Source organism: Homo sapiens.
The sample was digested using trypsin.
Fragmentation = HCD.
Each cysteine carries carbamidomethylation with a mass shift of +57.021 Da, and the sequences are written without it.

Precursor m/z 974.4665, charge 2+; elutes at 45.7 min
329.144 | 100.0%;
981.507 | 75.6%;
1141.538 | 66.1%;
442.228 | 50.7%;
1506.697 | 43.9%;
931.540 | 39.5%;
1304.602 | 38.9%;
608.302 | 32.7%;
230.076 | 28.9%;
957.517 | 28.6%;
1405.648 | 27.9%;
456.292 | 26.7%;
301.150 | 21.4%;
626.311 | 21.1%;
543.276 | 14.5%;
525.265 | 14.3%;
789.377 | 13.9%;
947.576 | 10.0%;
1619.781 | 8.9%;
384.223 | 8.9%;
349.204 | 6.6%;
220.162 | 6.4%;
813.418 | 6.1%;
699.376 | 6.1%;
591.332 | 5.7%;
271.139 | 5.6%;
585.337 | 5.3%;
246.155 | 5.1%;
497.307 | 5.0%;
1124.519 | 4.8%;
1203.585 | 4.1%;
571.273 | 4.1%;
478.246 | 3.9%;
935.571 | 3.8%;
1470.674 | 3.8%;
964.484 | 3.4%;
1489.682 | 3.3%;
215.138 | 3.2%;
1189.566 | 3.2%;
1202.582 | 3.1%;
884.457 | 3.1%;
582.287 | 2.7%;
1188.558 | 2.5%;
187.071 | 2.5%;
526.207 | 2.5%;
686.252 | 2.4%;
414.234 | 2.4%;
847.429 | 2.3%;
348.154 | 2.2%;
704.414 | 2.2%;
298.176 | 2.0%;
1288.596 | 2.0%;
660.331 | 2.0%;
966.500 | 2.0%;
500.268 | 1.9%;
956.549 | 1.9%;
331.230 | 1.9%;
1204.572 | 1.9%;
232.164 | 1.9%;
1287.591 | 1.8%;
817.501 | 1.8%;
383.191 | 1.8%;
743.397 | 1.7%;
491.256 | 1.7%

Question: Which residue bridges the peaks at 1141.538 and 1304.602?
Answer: For a gap of 163.064, the match is tyrosine (Y), with residue mass 163.063.

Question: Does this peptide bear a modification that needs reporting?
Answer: Yes, the peptide is modified: carbamylation on the N-terminus.

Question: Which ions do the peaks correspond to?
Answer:
246.16	y2 +AR
456.29	y4 +PI
585.34	y5 +E
699.38	y6 +N
813.42	y7 +N
884.46	y8 +A
981.51	y9 +P
491.26	y9²⁺
1141.54	y10 +C
571.27	y10²⁺
1304.60	y11 +Y
1405.65	y12 +T
1506.70	y13 +T
1619.78	y14 +I
230.08	b2 +[Carbamyl]-GE
329.14	b3 +V
442.23	b4 +I
543.28	b5 +T
964.48	y9-NH3
1124.52	y10-NH3
1489.68	y13-NH3
525.27	b5-H2O
626.31	b6-H2O
789.38	b7-H2O
301.15	a3
414.23	a4
215.14	internal IT

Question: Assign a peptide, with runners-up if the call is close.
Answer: [Carbamyl]-GEVITTYCPANNEPIAR
Est. probability: 99%

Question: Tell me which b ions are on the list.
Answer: b2, b3, b4 and b5.

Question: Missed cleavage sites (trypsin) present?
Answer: None were missed.

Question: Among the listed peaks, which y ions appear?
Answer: y2, y4, y5, y6, y7, y8, y9, y10, y11, y12, y13 and y14.